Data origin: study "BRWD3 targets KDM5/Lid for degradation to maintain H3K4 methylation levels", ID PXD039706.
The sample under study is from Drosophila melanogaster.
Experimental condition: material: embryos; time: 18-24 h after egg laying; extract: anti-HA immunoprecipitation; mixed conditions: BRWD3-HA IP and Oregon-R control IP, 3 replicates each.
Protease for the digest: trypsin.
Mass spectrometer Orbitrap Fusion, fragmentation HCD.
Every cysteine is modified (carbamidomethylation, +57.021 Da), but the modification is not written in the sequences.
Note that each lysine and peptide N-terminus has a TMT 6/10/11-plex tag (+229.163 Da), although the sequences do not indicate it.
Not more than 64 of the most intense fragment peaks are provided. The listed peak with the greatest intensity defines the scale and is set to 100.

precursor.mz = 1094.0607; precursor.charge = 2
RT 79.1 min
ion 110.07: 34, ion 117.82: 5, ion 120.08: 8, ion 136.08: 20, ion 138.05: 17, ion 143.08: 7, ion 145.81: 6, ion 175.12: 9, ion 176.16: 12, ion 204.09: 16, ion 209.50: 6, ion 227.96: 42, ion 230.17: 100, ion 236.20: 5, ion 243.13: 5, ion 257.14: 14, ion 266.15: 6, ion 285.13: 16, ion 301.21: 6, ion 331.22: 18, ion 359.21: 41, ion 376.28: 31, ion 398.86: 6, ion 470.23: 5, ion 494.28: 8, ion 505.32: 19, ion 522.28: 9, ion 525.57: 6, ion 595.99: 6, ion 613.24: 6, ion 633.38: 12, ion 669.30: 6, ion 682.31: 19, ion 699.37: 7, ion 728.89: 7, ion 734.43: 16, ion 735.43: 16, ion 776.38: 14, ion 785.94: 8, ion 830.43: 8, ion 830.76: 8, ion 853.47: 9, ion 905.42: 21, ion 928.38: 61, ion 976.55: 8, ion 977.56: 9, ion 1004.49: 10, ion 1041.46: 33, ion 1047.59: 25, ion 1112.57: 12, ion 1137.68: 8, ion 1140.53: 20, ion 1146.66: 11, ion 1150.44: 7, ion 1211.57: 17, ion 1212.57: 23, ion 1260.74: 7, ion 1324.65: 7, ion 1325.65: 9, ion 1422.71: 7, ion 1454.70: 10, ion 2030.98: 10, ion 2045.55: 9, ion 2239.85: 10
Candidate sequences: {"EYCMDLVALETQEK": "very high"}
Modifications: only the fixed ones | Chemical formula: C89[13C]8H157N19[15N]2O31S2 | Calculated mass: 2186.1005 Da | Bond coverage: 12 of 13 | From protein: HL04814p (slf, Q8SZK9) | Protein positions: 81-94 | Observed mass: 2186.107 Da | Order not shown by the fragments: M4-D5
Annotated peaks:
m/z 230.17: intact tag
m/z 928.38: b5
m/z 359.21: b1
m/z 1041.46: b6
m/z 376.28: y1
m/z 1047.59: y7
m/z 1212.57: b8 13C
m/z 1140.53: b7
m/z 136.08: Y immonium
m/z 682.31: b3
m/z 505.32: y2
m/z 331.22: a1
m/z 1211.57: b8
m/z 734.43: y4
m/z 633.38: y3
m/z 1146.66: y8
m/z 1325.65: b9 13C
m/z 522.28: b2
m/z 977.56: y6 13C
m/z 976.55: y6
m/z 494.28: a2
m/z 1324.65: b9